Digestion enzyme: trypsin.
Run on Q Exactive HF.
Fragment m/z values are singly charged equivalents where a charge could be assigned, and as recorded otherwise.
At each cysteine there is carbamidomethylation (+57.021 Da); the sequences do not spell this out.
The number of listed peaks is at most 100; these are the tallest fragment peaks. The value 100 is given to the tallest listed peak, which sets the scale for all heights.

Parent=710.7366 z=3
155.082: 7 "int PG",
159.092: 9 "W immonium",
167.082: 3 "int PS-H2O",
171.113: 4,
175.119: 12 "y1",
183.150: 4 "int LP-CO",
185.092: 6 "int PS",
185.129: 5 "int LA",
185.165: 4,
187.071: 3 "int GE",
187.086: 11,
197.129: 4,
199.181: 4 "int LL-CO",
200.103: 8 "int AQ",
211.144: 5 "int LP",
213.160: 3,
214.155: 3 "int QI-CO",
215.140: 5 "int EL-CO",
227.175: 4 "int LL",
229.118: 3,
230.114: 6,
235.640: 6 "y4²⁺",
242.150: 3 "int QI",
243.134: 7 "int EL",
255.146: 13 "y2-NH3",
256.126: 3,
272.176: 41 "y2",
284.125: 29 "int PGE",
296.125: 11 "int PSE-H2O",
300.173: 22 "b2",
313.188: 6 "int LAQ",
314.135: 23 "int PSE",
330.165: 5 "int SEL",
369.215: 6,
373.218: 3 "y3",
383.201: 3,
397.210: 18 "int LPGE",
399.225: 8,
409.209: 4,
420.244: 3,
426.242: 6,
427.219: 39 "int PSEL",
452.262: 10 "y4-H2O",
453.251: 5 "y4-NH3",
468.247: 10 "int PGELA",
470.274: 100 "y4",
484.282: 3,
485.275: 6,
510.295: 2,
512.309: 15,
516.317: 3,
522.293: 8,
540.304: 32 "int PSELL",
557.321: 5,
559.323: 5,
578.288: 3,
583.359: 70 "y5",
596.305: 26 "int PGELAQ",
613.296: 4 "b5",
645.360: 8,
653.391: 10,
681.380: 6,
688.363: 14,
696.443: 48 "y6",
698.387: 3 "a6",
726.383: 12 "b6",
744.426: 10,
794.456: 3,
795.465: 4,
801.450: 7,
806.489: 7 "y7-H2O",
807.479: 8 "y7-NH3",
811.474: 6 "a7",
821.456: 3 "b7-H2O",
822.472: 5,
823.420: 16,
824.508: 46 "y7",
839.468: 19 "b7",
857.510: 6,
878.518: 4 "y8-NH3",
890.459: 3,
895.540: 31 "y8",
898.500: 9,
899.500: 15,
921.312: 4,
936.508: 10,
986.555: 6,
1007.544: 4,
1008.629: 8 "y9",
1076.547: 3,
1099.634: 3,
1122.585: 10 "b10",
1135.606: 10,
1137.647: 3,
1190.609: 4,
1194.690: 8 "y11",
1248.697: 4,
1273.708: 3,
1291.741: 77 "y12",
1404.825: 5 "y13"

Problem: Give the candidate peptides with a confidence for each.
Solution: LWPSELLPGELAQILPTPR, very high